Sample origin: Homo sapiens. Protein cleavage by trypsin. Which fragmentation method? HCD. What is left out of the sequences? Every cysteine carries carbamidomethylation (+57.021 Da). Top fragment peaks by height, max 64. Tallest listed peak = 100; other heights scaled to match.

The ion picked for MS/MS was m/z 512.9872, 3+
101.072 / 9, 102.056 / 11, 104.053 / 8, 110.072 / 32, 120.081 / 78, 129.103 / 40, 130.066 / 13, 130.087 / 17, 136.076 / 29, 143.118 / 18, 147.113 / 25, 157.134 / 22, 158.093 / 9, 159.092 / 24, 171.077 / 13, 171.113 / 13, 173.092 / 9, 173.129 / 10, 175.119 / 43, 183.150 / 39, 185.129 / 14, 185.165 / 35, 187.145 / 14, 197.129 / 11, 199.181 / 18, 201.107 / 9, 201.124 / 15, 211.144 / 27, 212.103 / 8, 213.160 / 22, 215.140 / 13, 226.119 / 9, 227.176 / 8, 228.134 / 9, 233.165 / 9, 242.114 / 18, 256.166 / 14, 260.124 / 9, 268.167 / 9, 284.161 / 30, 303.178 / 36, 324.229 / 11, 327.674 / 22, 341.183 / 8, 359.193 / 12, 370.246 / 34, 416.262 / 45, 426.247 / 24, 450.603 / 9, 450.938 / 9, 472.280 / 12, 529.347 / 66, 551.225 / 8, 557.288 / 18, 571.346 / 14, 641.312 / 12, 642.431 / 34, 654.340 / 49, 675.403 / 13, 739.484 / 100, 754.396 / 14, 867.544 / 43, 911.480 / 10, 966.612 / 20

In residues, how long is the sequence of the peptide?
16 amino acid residues.

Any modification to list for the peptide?
Nope.

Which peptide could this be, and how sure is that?
VLSTAVVGAPLLLGAR, 0.99

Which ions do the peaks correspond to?
y1-NH3 158.093; y1 175.119; a2 185.165; b2 213.160; internal GAP 226.119; internal VGA 228.134; internal STA-H2O 242.114; internal VVG 256.166; internal STA 260.124; y3 303.178; internal PLL 324.229; internal STAV 359.193; y7 2+ 370.246; y4 416.262; b5 472.280; y5 529.347; b6 571.346; y6 642.431; y7 739.484; y9 867.544; y10 966.612